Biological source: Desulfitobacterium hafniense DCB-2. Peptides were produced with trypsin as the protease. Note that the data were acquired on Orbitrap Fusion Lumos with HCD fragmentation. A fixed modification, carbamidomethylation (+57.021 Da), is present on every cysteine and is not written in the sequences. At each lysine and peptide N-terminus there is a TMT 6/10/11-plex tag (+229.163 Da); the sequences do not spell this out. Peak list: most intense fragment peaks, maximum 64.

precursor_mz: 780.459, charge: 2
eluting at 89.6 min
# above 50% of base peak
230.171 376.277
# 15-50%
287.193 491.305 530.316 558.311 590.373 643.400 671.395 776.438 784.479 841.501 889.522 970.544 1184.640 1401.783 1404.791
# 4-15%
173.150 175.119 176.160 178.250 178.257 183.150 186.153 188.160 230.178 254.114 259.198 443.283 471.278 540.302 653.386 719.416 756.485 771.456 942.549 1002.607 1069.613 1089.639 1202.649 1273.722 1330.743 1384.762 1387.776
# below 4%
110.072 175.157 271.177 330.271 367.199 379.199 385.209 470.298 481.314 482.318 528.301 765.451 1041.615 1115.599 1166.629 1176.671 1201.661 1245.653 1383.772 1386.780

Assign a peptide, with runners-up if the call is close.
GPSSLLGEVDK
Est. probability: 99%

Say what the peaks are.
intact tag	230.171
y1+	376.277
b5+	671.395
y5+	776.438
b10+	1184.640
b8+	970.544
b4+	558.311
b6+	784.479
a5+	643.400
b1+	287.193
y6+	889.522
y2+	491.305
a4+	530.316
y3+	590.373
b7+	841.501
y10+	1273.722
a8+	942.549
b9+	1069.613
y7+	1002.607
a1+	259.198
b3+	471.278
y8+	1089.639
y4+	719.416
a6+	756.485
parent-H2O++	771.456
a3+	443.283
b5-H2O+	653.386
b4-H2O+	540.302
y9+	1176.671
PSSL internal	385.209
a9+	1041.615
b10-H2O+	1166.629

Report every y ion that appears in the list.
y1, y2, y3, y4, y5, y6, y7, y8, y9 and y10.

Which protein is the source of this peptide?
YbbR family protein (Dhaf_0833, B8FX10), residues 157 to 167.